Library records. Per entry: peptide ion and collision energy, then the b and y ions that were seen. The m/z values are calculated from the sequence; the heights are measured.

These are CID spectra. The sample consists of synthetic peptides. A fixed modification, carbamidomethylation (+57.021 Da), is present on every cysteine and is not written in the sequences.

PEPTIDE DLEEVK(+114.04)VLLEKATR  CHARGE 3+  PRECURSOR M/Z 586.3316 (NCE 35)
175.1190;1 [y1]
229.1183;13 [b2]
238.1530;1 [y4 2+]
276.1666;2 [y2]
302.6743;1 [y5 2+]
347.2037;5 [y3]
358.1609;7 [b3]
359.2163;11 [y6 2+]
415.7584;7 [y7 2+]
465.2926;11 [y8 2+]
475.2987;8 [y4]
487.2035;7 [b4]
520.7848;1 [b8 2+]
577.3268;2 [b9 2+]
604.3413;7 [y5]
635.8957;46 [y10 2+]
700.4170;55 [y11 2+]
717.4254;7 [y6]
764.9383;100 [y12 2+]
830.5094;7 [y7]
927.4782;2 [b7]
929.5778;3 [y8]
1040.5623;2 [b8]

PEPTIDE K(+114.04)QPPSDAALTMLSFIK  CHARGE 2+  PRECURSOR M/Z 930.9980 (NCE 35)
371.2037;22 [b2]
407.2653;1 [y3]
468.2565;1 [b3]
494.2973;2 [y4]
607.3813;2 [y5]
627.8110;1 [b11 2+]
652.3413;2 [b5]
684.3530;2 [b12 2+]
697.3734;2 [y13 2+]
727.8690;1 [b13 2+]
738.4219;2 [y6]
745.8998;89 [y14 2+]
767.3682;3 [b6]
801.4033;2 [b14 2+]
809.9291;3 [y15 2+]
838.4053;3 [b7]
839.4695;3 [y7]
857.9453;4 [b15 2+]
909.4424;5 [b8]
952.5536;1 [y8]
1022.5266;2 [b9]
1023.5907;3 [y9]
1094.6278;6 [y10]
1123.5742;1 [b10]
1209.6548;2 [y11]
1254.6147;1 [b11]
1296.6868;1 [y12]
1367.6987;2 [b12]
1393.7396;3 [y13]
1490.7924;100 [y14]
1618.8510;1 [y15]

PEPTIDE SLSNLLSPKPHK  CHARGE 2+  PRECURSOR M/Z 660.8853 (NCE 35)
201.1234;5 [b2]
284.1717;14 [y2]
288.1554;5 [b3]
347.2057;3 [y6 2+]
381.2245;36 [y3]
402.1983;6 [b4]
403.7478;3 [y7 2+]
460.2898;9 [y8 2+]
470.7767;12 [b9 2+]
509.3195;9 [y4]
515.2824;32 [b5]
517.3113;12 [y9 2+]
519.3031;3 [b10 2+]
560.8273;68 [y10 2+]
587.8326;23 [b11 2+]
606.3722;59 [y5]
617.3693;9 [y11 2+]
628.3665;20 [b6]
693.4042;100 [y6]
715.3985;12 [b7]
806.4883;71 [y7]
812.4512;5 [b8]
919.5724;15 [y8]
940.5462;9 [b9]
1033.6152;11 [y9]
1037.5990;5 [b10]
1120.6473;9 [y10]
1174.6578;21 [b11]

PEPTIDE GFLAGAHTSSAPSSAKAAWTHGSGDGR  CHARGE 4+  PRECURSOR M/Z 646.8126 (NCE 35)
205.0972;6 [b2]
232.1404;19 [y2]
318.1812;14 [b3]
324.8143;1 [y9 3+]
343.1543;12 [y7 2+]
347.1674;3 [y3]
372.1723;1 [y11 3+]
389.2183;6 [b4]
393.6781;4 [y8 2+]
404.1888;7 [y4]
414.8707;4 [y12 3+]
421.7114;1 [b9 2+]
438.5497;3 [y13 3+]
446.2398;4 [b5]
465.2274;2 [b10 2+]
467.5604;3 [y14 3+]
486.7177;6 [y9 2+]
491.2209;12 [y5]
496.5710;3 [y15 3+]
500.7460;5 [b11 2+]
514.5951;2 [b17 3+]
517.2769;11 [b6]
522.2363;12 [y10 2+]
528.9219;61 [y16 3+]
538.2741;2 [b18 3+]
548.2423;40 [y6]
549.2723;16 [b12 2+]
552.6010;7 [y17 3+]
557.7549;27 [y11 2+]
581.6117;12 [y18 3+]
592.7884;3 [b13 2+]
600.3005;2 [b19 3+]
610.6224;21 [y19 3+]
621.8024;16 [y12 2+]
633.9831;17 [b20 3+]
636.3044;6 [b14 2+]
654.3358;4 [b7]
657.3209;8 [y13 2+]
671.8229;3 [b15 2+]
679.6694;15 [b21 3+]
685.3012;13 [y7]
689.9912;44 [y21 3+]
698.6766;12 [b22 3+]
700.8369;7 [y14 2+]
713.6702;7 [y22 3+]
727.6873;10 [b23 3+]
732.6774;50 [y23 3+]
735.8704;5 [b16 2+]
744.3529;19 [y15 2+]
746.6944;5 [b24 3+]
755.3835;8 [b8]
756.3564;100 [y24 3+]
771.3890;5 [b17 2+]
785.0367;60 [b25 3+]
786.3489;16 [y8]
792.8793;49 [y16 2+]
794.0511;42 [y25 3+]
804.0439;4 [b26 3+]
806.9075;4 [b18 2+]
828.3979;7 [y17 2+]
842.4155;4 [b9]
843.0739;3 [y26 3+]
871.9139;6 [y18 2+]
915.4299;14 [y19 2+]
929.4476;5 [b10]
950.4710;6 [b20 2+]
965.9537;13 [y20 2+]
972.4282;4 [y9]
1000.4847;17 [b11]
1019.0005;4 [b21 2+]
1043.4653;2 [y10]
1114.5024;2 [y11]
1342.6385;2 [b15]

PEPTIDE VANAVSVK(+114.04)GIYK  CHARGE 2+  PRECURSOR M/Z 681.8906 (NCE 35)
285.1557;12 [b3]
310.1761;12 [y2]
356.1928;19 [b4]
411.2476;2 [y6 2+]
423.2602;3 [y3]
442.2534;2 [b8 2+]
454.7636;2 [y7 2+]
455.2613;17 [b5]
480.2816;43 [y4]
504.2979;4 [y8 2+]
527.3062;1 [b10 2+]
539.8164;4 [y9 2+]
542.2933;5 [b6]
596.8379;26 [y10 2+]
632.3564;12 [y11 2+]
641.3617;5 [b7]
722.4196;26 [y5]
821.4880;16 [y6]
883.4996;14 [b8]
908.5200;100 [y7]
940.5211;1 [b9]
1007.5884;33 [y8]
1053.6051;13 [b10]
1078.6255;8 [y9]
1192.6685;4 [y10]
1216.6685;9 [b11]

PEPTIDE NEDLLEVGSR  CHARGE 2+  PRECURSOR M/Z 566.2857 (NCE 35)
175.1190;5 [y1]
244.0928;29 [b2]
262.1510;10 [y2]
319.1725;50 [y3]
330.6874;2 [y6 2+]
359.1198;28 [b3]
387.2294;4 [y7 2+]
418.2408;46 [y4]
444.7429;6 [y8 2+]
472.2038;41 [b4]
509.2642;19 [y9 2+]
547.2834;100 [y5]
585.2878;29 [b5]
660.3675;78 [y6]
714.3304;24 [b6]
773.4516;26 [y7]
813.3989;31 [b7]
870.4203;13 [b8]
888.4785;79 [y8]
957.4524;4 [b9]
1017.5211;1 [y9]

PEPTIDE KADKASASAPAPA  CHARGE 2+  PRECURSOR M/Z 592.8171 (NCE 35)
187.1077;44 [y2]
200.1394;1 [b2]
258.1448;2 [y3]
336.6874;2 [b7 2+]
355.1976;35 [y4]
415.7220;1 [b9 2+]
426.2347;9 [y5]
435.7376;4 [y10 2+]
443.2613;7 [b4]
464.2484;2 [b10 2+]
499.7669;26 [b11 2+]
513.2667;12 [y6]
514.2984;11 [b5]
548.2933;77 [b12 2+]
584.3038;90 [y7]
601.3304;1 [b6]
671.3359;12 [y8]
672.3675;14 [b7]
742.3730;5 [y9]
759.3995;20 [b8]
830.4366;59 [b9]
870.4680;5 [y10]
927.4894;6 [b10]
998.5266;100 [b11]